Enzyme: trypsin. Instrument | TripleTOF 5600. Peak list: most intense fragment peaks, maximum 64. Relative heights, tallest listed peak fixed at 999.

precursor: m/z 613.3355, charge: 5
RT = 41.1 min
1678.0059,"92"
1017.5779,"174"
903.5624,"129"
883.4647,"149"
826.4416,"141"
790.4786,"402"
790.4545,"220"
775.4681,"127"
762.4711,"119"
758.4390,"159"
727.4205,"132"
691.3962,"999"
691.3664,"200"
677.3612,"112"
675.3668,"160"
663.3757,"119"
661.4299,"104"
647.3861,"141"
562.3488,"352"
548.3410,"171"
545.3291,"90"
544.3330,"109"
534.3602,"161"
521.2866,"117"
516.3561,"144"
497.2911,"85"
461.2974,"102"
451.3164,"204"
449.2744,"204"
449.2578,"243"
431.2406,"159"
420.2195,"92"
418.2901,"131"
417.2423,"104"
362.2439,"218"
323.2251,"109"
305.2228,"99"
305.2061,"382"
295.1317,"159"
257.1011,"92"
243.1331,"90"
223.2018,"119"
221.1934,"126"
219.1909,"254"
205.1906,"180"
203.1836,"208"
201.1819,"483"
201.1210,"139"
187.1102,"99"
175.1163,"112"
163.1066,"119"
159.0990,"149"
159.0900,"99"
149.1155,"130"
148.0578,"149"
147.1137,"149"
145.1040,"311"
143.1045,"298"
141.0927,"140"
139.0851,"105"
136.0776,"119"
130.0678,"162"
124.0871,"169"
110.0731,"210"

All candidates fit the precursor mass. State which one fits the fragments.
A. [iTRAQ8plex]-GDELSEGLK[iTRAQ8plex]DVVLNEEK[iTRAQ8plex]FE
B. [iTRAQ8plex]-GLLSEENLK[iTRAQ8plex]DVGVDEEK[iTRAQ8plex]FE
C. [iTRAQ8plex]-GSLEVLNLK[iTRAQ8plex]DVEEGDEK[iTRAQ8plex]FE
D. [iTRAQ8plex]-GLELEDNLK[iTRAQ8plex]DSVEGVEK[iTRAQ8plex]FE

Choice C ([iTRAQ8plex]-GSLEVLNLK[iTRAQ8plex]DVEEGDEK[iTRAQ8plex]FE). b and y ions matched: 3 for A, 3 for B, 10 for C and 4 for D.

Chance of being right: 99%
Identified fragments: y1 = 148.0578; y2 = 295.1317; y4-NH3^2 = 420.2195; b2 = 449.2744; a3 = 534.3602; b3-H2O = 544.3330; b3 = 562.3488; b4 = 691.3962; y3 = 727.4205; a5 = 762.4711; b5 = 790.4545; b6 = 903.5624; b7 = 1017.5779; b10 = 1678.0059